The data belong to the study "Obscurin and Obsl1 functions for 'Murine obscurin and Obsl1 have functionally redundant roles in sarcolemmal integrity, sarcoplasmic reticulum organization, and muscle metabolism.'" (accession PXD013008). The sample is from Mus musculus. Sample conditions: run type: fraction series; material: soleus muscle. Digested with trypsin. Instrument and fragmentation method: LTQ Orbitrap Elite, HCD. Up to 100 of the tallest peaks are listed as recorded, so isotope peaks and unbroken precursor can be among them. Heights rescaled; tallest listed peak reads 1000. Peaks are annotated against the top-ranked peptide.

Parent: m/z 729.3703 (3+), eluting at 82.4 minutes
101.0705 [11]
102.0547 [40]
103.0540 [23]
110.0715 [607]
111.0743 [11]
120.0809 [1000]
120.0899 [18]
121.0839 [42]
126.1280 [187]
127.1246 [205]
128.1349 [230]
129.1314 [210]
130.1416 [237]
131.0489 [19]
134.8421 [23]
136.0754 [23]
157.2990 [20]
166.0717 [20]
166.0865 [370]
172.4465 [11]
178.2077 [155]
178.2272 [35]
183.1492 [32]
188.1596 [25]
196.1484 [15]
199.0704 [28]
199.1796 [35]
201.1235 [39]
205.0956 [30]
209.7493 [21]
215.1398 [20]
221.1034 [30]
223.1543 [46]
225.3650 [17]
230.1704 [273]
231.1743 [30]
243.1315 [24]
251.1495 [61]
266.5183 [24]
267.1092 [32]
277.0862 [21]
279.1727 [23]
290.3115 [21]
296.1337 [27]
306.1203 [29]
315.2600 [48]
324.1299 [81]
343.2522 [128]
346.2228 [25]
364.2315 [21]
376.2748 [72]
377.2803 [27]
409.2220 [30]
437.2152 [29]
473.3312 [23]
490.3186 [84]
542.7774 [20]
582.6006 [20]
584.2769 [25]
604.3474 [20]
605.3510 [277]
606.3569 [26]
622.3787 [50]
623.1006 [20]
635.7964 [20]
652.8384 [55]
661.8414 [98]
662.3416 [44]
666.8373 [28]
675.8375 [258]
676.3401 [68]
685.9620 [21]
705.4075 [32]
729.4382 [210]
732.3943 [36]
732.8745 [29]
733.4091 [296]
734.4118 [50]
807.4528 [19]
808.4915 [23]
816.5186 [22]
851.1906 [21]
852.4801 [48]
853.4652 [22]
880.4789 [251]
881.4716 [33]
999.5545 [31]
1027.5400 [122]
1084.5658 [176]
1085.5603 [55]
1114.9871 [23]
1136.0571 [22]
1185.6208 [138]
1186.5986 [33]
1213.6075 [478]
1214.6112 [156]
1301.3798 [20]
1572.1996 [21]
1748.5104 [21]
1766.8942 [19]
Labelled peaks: y1 166.0865; y2 279.1727; b1 343.2522; b2 490.3186; b3 605.3510; b4 733.4091; b5 880.4789; b6 1027.5400; b7 1084.5658; b8 1213.6075; b9^2 675.8375; y9-H2O^2 542.7774; b9-H2O^2 666.8373; a1 315.2600; a5 852.4801; a6 999.5545; a8 1185.6208; FG internal 205.0956; LE-CO internal 215.1398; HL-CO internal 223.1543; LE internal 243.1315; HL internal 251.1495; EH internal 267.1092; GEH-H2O internal 306.1203; GEH internal 324.1299; HLL internal 364.2315; GEHL internal 437.2152; imm. Q 101.0705; imm. E 102.0547; imm. H 110.0715; imm. F 120.0809; tag ion 230.1704; reporter 126.1280; reporter 127.1246; reporter 128.1349; reporter 129.1314; reporter 130.1416; imm. H 13C 111.0743; imm. F 13C 121.0839; tag ion 13C 231.1743; b3 13C 606.3569; b9^2 13C 676.3401; b4 13C 734.4118; b7 13C 1085.5603; b8 13C 1214.6112
Suggested sequence: (tmt)-LFDQFFGEHLLESDLF
Confidence in the match: firm, 99%
Modifications: a TMT 6/10/11-plex tag on the N-terminus
Formula: C102[13C]4H149N20[15N]O29
Monoisotopic mass: 2185.0935 Da
Precursor error: -2.0 ppm
Share of listed intensity explained: 78%
From protein: Alpha-crystallin B chain (Cryab, P23927)
Protein positions: 23-38
Measured neutral mass: 2185.089 Da
Specificity: one end was not made by the enzyme